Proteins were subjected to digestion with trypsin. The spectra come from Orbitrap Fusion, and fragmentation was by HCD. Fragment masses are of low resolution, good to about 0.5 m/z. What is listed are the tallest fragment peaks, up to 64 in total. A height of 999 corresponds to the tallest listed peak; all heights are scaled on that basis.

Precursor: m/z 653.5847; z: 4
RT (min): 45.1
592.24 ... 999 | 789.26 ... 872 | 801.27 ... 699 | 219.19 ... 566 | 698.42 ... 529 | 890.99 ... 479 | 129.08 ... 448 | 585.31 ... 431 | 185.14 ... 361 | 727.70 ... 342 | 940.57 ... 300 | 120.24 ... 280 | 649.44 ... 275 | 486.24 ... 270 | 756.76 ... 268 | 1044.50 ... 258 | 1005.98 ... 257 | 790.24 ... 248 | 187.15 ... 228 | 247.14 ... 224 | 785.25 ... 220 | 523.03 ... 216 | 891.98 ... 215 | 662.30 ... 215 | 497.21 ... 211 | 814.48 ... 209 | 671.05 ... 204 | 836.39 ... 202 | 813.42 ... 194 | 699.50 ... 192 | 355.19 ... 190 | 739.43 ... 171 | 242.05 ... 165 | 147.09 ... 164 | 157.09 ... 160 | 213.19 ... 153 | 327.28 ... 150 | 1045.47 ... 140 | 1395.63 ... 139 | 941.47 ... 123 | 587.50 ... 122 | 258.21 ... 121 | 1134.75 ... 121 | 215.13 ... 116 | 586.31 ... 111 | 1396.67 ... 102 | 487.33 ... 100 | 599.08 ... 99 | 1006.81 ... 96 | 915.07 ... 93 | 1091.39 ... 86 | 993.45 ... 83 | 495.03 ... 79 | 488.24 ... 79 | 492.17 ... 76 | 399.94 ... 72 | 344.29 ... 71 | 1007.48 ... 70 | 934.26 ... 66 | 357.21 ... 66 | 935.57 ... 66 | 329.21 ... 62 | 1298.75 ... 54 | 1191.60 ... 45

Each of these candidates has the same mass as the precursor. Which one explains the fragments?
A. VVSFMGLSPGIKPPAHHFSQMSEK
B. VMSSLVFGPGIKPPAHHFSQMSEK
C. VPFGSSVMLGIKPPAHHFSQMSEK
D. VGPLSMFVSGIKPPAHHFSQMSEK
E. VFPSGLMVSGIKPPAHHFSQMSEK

E; VFPSGLMVSGIKPPAHHFSQMSEK. b and y ions matched to peaks: 10 for A, 11 for B, 14 for C, 14 for D and 21 for E.

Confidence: secure
Ion assignments:
  120.24 imm(F)
  129.08 y(1)-H2O+
  147.09 y(1)+
  219.19 a(2)+
  247.14 b(2)+
  258.21 y(2)-H2O+
  344.29 b(3)+
  355.19 y(6)++
  497.21 y(8)++
  671.05 y(18)+++
  698.42 y(12)++
  727.70 y(20)+++
  756.76 y(21)+++
  789.26 y(22)+++
  813.42 b(8)-H2O+
  890.99 y(16)++
  940.57 y(17)++
  993.45 y(8)+
  1005.98 y(18)++
  1091.39 y(20)++
  1134.75 y(21)++
  1298.75 y(11)+
  1395.63 y(12)+
  1396.67 y(12)+ M+1